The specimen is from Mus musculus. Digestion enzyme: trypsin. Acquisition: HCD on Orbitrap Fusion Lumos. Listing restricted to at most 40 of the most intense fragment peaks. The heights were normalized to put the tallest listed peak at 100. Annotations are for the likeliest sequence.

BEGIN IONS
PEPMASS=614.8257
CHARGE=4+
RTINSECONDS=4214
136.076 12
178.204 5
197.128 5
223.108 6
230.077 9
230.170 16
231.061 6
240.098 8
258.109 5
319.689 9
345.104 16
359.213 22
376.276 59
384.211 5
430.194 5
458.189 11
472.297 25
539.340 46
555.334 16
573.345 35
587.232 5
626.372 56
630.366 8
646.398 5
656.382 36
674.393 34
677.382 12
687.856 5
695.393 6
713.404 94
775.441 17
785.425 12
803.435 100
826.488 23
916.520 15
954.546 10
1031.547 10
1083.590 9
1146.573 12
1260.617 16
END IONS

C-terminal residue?
K, lysine.

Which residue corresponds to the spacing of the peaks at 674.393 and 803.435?
A residue mass of 129.043, that of glutamate (E), matches the observed gap of 129.042.

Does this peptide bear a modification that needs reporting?
Yes, it is modified: a TMT 6/10/11-plex tag on the N-terminus, deamidation on N8 and a TMT 6/10/11-plex tag on K17.

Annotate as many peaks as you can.
y1 +K(tmt) (376.276), y2 +Y (539.340), y3 +S (626.372), y4 +S (713.404), y5 +I (826.488), y6 +Q (954.546), y7 +E (1083.590), b1 +(tmt)-E (359.213), b2 +L (472.297), b3 +T (573.345), b4 +T (674.393), b5 +E (803.435), b6 +I (916.520), b7 +D (1031.547), b8 +N(deam) (1146.573), b9 +N (1260.617), y4-H2O (695.393), b3-H2O (555.334), b4-H2O (656.382), b5-H2O (785.425), a4 (646.398), a5 (775.441), internal N(deam)N (230.077), internal DN(deam) (231.061), internal EQ-H2O (240.098), internal EQ (258.109), internal DN(deam)N (345.104), internal IDN(deam)N (458.189), immonium Y (136.076), intact tag (230.170)

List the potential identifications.
(tmt)-ELTTEIDN(deam)NIEQISSYK(tmt), 90%; or (tmt)-ELTTEIDNN(deam)IEQISSYK(tmt), 10%

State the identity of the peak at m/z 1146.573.
For m/z 1146.573, the assignment is b8: the first 8 residues (ELTTEIDN), charge 1+.

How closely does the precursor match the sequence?
Compared with the calculated m/z (614.8257), the error amounts to +0.1 ppm.

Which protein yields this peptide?
Keratin, type I cytoskeletal 10 (KRT10, P13645, Homo sapiens), residues 346 to 362.

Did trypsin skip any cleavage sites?
The peptide contains none.